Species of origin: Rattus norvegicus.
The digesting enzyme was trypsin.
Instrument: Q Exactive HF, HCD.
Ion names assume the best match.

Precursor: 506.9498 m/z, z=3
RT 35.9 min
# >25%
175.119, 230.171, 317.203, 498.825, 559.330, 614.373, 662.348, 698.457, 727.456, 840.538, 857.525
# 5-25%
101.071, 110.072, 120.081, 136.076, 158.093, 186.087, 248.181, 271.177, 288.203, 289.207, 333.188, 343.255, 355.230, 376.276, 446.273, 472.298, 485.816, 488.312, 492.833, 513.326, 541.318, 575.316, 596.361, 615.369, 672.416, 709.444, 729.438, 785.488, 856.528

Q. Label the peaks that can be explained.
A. [(101.071, "immonium Q"), (158.093, "y1-NH3"), (175.119, "y1"), (230.171, "tag ion"), (333.188, "y3"), (343.255, "b1"), (446.273, "y4"), (472.298, "b2"), (541.318, "b3-H2O"), (559.330, "b3"), (575.316, "y5"), (662.348, "y6"), (672.416, "b4"), (729.438, "b5")]

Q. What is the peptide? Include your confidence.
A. [+229.1629]-LESLGQSELASR, 99%

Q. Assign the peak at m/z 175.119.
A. Ion: y1. m/z: 175.119. Corresponds to the last residue (R), charge 1+.